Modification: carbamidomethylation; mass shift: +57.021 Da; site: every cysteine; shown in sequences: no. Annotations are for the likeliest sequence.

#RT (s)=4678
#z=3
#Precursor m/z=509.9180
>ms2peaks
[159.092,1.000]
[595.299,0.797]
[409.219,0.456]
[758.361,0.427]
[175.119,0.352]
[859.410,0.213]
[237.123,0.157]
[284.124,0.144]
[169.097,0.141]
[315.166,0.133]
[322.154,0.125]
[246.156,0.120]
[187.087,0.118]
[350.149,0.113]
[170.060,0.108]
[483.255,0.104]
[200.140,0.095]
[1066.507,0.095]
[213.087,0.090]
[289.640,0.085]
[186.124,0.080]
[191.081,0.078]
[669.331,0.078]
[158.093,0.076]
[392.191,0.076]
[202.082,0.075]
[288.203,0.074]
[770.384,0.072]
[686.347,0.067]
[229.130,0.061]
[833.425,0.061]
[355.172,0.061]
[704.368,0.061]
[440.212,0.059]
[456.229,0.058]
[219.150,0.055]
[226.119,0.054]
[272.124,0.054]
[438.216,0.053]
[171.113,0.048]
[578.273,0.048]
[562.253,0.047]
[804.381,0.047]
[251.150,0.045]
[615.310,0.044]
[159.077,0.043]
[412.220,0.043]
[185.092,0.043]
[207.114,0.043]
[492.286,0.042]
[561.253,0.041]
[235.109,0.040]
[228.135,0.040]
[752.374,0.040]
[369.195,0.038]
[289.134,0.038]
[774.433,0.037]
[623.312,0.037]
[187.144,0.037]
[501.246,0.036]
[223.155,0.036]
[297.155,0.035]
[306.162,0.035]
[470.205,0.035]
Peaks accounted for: 158.093 is y1-17, 159.092 is imm. W, 169.097 is internal PA, 175.119 is y1, 185.092 is internal DP-28, 200.140 is b2, 207.114 is internal YA-28, 213.087 is internal DP, 229.130 is y2-17, 235.109 is internal YA, 246.156 is y2, 284.124 is internal DPA, 289.640 is y4-17(2+), 297.155 is b3-18, 315.166 is b3, 322.154 is internal YW-28, 350.149 is internal YW, 392.191 is y3-17, 409.219 is y3, 412.220 is b4, 470.205 is internal DPAW, 483.255 is b5, 578.273 is y4-17, 595.299 is y4, 669.331 is b6, 752.374 is b7-18, 758.361 is y5, 770.384 is b7, 859.410 is y6
Best hit: AKDPAWTYWYAR
Match confidence: almost certain, 99%
PTMs: none | Formula: C74H98N18O18 | Matched intensity: 71% | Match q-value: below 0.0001 | Protein match: Soluble lytic murein transglycosylase (Rmet_0176, Q1LS14) | Residues: 344-355 | Taxon: Cupriavidus metallidurans | Neutral mass: 1526.732 Da

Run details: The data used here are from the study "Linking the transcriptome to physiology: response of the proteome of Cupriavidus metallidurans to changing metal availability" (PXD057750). Species of origin: Cupriavidus metallidurans CH34. Recorded for this sample: medium: Tris-buffered mineral salt medium with sodium gluconate. Digestion: trypsin. Fragmentation was carried out by HCD, with Orbitrap Exploris 480 as the instrument.